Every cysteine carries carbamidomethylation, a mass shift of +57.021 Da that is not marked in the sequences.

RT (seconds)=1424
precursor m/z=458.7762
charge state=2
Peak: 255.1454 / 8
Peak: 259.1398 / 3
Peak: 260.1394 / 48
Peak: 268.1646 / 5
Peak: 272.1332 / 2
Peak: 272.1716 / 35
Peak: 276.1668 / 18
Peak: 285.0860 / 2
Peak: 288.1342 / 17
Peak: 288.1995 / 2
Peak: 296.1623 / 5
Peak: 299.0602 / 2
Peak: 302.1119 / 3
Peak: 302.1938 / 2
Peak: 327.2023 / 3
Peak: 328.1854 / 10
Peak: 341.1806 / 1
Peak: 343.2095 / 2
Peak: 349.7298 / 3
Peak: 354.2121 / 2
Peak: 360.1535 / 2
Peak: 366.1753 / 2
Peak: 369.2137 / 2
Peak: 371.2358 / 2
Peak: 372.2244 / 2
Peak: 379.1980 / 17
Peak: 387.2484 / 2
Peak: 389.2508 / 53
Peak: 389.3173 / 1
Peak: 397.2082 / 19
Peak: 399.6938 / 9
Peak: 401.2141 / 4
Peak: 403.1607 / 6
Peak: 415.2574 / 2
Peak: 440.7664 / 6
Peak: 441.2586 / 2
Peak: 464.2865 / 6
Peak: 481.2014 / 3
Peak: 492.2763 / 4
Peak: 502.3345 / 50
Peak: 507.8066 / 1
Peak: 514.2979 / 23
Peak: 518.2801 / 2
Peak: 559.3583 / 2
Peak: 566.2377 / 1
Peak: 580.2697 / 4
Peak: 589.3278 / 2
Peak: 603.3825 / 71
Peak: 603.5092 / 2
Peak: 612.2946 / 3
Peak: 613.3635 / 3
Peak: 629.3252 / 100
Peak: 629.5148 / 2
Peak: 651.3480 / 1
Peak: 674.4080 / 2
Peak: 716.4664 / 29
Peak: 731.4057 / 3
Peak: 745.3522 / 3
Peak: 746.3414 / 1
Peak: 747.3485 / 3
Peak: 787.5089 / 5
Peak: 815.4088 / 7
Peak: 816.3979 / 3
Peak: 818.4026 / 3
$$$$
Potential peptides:
  EAITLTIR, probability 0.55
  EAITTLIR, probability 0.20
The order of two neighbouring residues is in doubt.
Peak identities (first sequence): y2 +IR at 288.1995 | y3 +T at 389.2508 | y4 +L at 502.3345 | y5 +T at 603.3825 | y5^2 at 302.1938 | y6 +I at 716.4664 | y7 +A at 787.5089 | y3-H2O at 371.2358 | y3-NH3 at 372.2244 | y6-H2O^2 at 349.7298 | b3-H2O at 296.1623 | b4-H2O at 397.2082

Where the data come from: Digestion enzyme: trypsin. The measurements used Orbitrap Exploris 480 as the mass spectrometer and HCD for fragmentation.